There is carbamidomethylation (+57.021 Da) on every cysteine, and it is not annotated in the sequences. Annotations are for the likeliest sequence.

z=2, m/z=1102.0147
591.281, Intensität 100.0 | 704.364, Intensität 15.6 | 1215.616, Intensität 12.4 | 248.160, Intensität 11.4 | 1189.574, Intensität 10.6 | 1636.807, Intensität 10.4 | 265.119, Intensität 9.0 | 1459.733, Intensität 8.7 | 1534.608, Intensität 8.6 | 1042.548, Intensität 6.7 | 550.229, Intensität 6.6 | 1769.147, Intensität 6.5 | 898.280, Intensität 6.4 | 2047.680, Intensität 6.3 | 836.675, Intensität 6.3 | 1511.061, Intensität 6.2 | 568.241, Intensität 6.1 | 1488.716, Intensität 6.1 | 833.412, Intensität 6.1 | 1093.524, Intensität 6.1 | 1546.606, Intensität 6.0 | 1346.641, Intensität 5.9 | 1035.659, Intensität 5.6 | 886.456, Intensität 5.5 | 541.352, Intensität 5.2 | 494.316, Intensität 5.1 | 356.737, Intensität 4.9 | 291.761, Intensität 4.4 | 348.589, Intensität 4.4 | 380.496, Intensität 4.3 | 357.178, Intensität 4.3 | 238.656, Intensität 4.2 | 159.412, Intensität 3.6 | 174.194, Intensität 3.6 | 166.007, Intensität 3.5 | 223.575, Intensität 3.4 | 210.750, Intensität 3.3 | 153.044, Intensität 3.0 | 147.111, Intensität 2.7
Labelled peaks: y1 at 147.111 | y2 at 248.160 | y5 at 591.281 | y6 at 704.364 | y7 at 833.412 | y10 at 1189.574 | y13 at 1488.716 | b5 at 568.241 | b5-H2O at 550.229 | a2 at 265.119 | internal IEN at 357.178
Proposed peptide: EYFGAFGEIENIELPMDTK (90%)
Formula: C100H147N21O33S | Theoretical neutral mass: 2202.0191 Da | Matched intensity: 53% | Source protein: Heterogeneous nuclear ribonucleoprotein D-like (Hnrnpdl, Q9Z130) | Protein's organism: Mus musculus | Measured neutral mass: 2202.015 Da | Order not shown by the fragments: E1-A5, G7-I9, E10-I12, P15-D17

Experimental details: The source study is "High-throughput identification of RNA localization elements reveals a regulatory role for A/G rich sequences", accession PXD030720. Derived from Mus musculus. Experimental condition: material: RNA pull-down eluate from differentiated neuronal cell lysate; extract: desthiobiotinylated RNA affinity purification. Digestion protease: trypsin. MS used: Q Exactive HF. Processing: isotope clusters collapsed and converted to charge 1; other peaks left as measured.